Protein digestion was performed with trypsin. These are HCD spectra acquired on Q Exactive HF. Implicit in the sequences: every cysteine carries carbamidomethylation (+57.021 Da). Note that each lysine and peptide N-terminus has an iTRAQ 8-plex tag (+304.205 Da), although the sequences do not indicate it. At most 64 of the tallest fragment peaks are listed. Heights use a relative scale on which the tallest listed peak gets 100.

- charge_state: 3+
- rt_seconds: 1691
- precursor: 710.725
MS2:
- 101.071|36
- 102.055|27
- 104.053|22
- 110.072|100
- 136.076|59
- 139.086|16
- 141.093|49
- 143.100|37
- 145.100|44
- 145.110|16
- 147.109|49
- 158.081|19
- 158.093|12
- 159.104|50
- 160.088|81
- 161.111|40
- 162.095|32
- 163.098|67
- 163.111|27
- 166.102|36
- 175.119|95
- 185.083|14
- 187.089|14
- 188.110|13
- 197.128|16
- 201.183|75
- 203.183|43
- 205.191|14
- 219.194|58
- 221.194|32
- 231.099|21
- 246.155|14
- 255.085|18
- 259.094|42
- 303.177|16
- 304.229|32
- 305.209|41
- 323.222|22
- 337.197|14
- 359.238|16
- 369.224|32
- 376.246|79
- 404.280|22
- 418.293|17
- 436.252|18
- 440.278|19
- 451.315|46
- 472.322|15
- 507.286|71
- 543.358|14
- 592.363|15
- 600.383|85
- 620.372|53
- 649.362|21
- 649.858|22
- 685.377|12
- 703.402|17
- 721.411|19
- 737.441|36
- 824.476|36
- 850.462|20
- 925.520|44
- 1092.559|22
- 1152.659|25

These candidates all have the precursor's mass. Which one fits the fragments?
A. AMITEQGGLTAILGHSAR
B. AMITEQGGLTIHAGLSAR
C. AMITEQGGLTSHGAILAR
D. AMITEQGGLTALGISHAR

C; AMITEQGGLTSHGAILAR. b and y ions with a match: 11 for A, 11 for B, 17 for C and 11 for D.

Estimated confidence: high
Interpreted peaks: {"101.07": "immonium Q", "102.06": "immonium E", "104.05": "immonium M", "110.07": "immonium H", "158.09": "y1-17", "175.12": "y1", "246.16": "y2", "359.24": "y3", "369.22": "y7^2", "376.25": "b1", "472.32": "y4", "507.29": "b2", "543.36": "y5", "600.38": "y6", "620.37": "b3", "703.40": "b4-18", "721.41": "b4", "737.44": "y7", "824.48": "y8", "850.46": "b5", "925.52": "y9", "1092.56": "b8", "1152.66": "y12"}